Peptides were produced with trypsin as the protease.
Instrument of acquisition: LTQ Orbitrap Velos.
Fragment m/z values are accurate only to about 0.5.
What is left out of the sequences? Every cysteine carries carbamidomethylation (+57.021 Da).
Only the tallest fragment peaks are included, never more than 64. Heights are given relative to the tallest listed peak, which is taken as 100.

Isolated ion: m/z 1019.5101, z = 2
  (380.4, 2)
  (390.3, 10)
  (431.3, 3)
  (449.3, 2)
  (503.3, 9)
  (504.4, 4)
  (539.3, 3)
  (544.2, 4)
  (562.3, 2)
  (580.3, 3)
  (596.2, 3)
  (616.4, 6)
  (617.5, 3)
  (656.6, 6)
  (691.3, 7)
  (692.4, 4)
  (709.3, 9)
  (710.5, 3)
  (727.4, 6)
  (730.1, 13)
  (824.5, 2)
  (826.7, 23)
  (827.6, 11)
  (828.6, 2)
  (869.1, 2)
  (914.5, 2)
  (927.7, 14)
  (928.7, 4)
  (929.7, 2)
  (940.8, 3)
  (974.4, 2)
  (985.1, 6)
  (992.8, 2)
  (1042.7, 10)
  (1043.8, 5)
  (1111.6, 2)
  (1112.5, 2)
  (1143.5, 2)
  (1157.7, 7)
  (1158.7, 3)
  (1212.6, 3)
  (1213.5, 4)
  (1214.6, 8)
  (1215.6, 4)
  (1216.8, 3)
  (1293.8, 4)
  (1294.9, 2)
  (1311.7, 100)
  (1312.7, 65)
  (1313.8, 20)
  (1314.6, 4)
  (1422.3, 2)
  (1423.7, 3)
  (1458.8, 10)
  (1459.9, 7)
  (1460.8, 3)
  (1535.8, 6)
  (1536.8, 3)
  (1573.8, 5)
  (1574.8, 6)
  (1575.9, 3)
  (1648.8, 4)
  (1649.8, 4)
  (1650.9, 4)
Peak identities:
m/z 390.3: y4
m/z 503.3: y5 +I
m/z 616.4: y6 +I
m/z 826.7: y8 +PI
m/z 927.7: y9 +T
m/z 1042.7: y10 +D
m/z 1157.7: y11 +D
m/z 1214.6: y12 +G
m/z 1311.7: y13 +P
m/z 656.6: y13++
m/z 1458.8: y14 +F
m/z 730.1: y14++
m/z 1573.8: y15 +D
m/z 869.1: y16++ +Y
m/z 580.3: b5
m/z 727.4: b6 +F
m/z 824.5: b7 +P
m/z 1111.6: b10 +GDD
m/z 1212.6: b11 +T
m/z 1535.8: b14 +PII
m/z 1648.8: b15 +I
m/z 1293.8: y13-H2O
m/z 562.3: b5-H2O
m/z 709.3: b6-H2O
m/z 504.4: y5 M+1
m/z 617.5: y6 M+1
m/z 710.5: b6-H2O M+1
m/z 827.6: y8 M+1
m/z 928.7: y9 M+1
m/z 1043.8: y10 M+1
m/z 1158.7: y11 M+1
m/z 1215.6: y12 M+1
m/z 1294.9: y13-H2O M+1
m/z 1312.7: y13 M+1
m/z 1459.9: y14 M+1
m/z 1536.8: b14 M+1
m/z 1574.8: y15 M+1
m/z 1649.8: b15 M+1
Best hit: LSTYDFPGDDTPIIIGSAR - firm
Formula: C91H140N22O31; Explained intensity: 80%; Bonds covered: 12 of 18; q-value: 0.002; Observed mass: 2037.006 Da; Peptide ends: one end was not made by the enzyme; Order taken from the database: L1-T3, P12-I13, G16-R19